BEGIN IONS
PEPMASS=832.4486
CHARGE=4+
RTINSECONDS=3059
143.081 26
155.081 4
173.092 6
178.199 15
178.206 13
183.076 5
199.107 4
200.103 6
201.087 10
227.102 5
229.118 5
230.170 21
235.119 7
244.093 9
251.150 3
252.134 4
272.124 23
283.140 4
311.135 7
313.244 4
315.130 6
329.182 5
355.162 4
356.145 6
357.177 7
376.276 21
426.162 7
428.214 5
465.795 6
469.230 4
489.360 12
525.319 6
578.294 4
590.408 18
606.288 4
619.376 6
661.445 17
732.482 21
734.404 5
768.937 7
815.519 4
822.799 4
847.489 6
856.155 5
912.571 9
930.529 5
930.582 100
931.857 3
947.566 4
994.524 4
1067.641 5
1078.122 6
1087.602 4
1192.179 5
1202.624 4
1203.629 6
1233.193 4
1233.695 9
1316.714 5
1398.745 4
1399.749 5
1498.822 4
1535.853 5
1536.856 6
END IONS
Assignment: AAEAGADLVM(+15.99)LDNFK(+229.16)PEELHPTAATLK(+229.16)
How sure: probable, 90%
PTMs: oxidation on M10, a TMT 6/10/11-plex tag on K15 and a TMT 6/10/11-plex tag on K27
Calculated mass: 3325.7634 Da
Precursor mass error: +0.6 ppm
Share of listed intensity explained: 72%
Cleavages seen: 10 of 26
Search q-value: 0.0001
Protein: Nicotinate-nucleotide pyrophosphorylase [carboxylating] (Qprt, Q91X91)
Protein's organism: Mus musculus
Neutral mass: 3325.765 Da
Order not fixed by the main ion series: A4-K15, P16-L19, P21-T22
Annotated peaks: {"376.276": "y1", "489.360": "y2", "590.408": "y3", "661.445": "y4", "732.482": "y5", "930.582": "y7", "465.795": "y7++", "1067.641": "y8", "1535.853": "y12", "143.081": "b2", "272.124": "b3", "815.519": "y6-H2O", "912.571": "y7-H2O", "525.319": "y8-H2O++", "994.524": "b11-CH4SO", "155.081": "int TA-H2O", "173.092": "int TA", "183.076": "int AE-H2O", "199.107": "int PT", "200.103": "int AGA", "201.087": "int AE", "227.102": "int PE", "229.118": "int DL", "235.119": "int HP", "244.093": "int GAD", "251.150": "int LH", "315.130": "int AGAD", "356.145": "int PEE", "357.177": "int GADL", "469.230": "int PEEL", "606.288": "int PEELH", "619.376": "int NFK(+229.16)", "734.404": "int DNFK(+229.16)", "230.170": "whole tag", "1536.856": "y12 isotope"}

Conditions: Sample origin: Mus musculus. Recorded for this sample: run type: fraction series; material: liver; genotype: Hlcs floxed; time: 24 h fasted; tmt mix: eGFP-injected control and iCre-injected Hlcs liver knockout; fraction: 1. The protease used was trypsin. Fragmentation was carried out by HCD, with Orbitrap Fusion Lumos as the instrument.